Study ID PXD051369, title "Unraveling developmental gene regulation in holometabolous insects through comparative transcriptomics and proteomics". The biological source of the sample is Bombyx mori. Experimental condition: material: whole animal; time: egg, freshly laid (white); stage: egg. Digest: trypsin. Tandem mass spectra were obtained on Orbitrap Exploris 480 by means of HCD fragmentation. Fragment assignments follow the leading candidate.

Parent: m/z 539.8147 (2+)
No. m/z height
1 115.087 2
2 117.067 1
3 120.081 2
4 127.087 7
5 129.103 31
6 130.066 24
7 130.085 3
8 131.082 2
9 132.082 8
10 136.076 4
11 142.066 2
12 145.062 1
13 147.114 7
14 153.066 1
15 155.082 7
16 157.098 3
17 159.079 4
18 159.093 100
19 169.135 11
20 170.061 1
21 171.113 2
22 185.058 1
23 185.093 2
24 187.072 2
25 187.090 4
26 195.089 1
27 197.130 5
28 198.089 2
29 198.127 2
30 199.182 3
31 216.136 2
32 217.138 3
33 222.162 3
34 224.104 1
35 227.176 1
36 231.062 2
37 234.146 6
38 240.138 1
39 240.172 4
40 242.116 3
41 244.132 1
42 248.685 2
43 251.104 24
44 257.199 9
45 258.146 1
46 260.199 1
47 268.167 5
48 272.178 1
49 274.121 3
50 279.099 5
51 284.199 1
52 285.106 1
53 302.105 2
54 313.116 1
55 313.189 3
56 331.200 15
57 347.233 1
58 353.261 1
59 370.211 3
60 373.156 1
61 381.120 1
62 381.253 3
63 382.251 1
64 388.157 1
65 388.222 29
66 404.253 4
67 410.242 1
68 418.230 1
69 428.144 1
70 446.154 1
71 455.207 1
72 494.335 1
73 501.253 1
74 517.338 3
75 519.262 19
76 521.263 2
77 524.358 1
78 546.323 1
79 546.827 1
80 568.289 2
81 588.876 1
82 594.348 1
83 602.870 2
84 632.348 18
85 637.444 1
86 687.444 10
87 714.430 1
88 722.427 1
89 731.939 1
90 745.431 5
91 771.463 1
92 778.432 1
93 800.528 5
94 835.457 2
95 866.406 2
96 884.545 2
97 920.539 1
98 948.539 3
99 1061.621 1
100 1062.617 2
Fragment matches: y1-H2O (129.103), y1-NH3 (130.085), Y immonium (136.076), y1 (147.114), a2 (251.104), y2 (260.199), b2 (279.099), y3 (347.233), y4 (404.253), y5 (517.338), y7 (687.444), y8 (800.528)
Best match: DYLGLIGSIK 90%
PTMs: none
Monoisotopic mass: 1077.6070 Da
Precursor error: +7.3 ppm
Matched intensity: 20%
Backbone bonds with an ion: 7 of 9
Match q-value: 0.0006
Measured neutral mass: 1077.615 Da